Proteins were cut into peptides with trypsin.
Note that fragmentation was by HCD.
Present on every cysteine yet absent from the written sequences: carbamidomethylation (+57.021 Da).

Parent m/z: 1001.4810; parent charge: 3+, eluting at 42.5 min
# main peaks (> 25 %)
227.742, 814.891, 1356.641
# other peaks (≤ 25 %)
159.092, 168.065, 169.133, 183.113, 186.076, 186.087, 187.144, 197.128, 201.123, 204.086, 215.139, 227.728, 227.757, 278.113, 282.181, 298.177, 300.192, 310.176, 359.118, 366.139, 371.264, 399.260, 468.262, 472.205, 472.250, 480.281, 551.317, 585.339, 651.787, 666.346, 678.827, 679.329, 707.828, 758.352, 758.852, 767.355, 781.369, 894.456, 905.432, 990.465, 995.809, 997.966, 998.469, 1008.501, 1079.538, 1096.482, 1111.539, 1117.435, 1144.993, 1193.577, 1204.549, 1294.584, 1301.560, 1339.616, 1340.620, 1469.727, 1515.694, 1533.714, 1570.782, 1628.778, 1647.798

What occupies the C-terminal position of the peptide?
Lysine (K)

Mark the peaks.
159.09 → Imm-W
183.11 → b2-H2O
186.09 → internal NA
187.14 → internal TL-CO
197.13 → internal TL-H2O
201.12 → b2
215.14 → internal TL
278.11 → internal YN
282.18 → b3-H2O
300.19 → b3
310.18 → y2
359.12 → internal DDAG
371.26 → a4
399.26 → b4
480.28 → y4
551.32 → y5
585.34 → b5
666.35 → y6
678.83 → y12 2+
679.33 → y12 2+ iso1
781.37 → y7
894.46 → y8
995.81 → parent-NH3 3+
1008.50 → y9
1079.54 → y10
1193.58 → y11
1301.56 → b12-H2O
1339.62 → y12-NH3
1340.62 → y12-NH3 iso1
1356.64 → y12
1469.73 → y13
1515.69 → b14-H2O
1533.71 → b14
1570.78 → y14
1628.78 → b15-H2O

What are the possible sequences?
ISVVWNDDDSSTLTIYNANIDDAGIYK
Confidence: firm
Also possible: n/a

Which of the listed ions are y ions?
y2, y4, y5, y6, y7, y8, y9, y10, y11, y12, y13 and y14.

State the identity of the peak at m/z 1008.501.
The peak at m/z 1008.501 comes from y9, that is, the last 9 residues (NIDDAGIYK), charge 1+.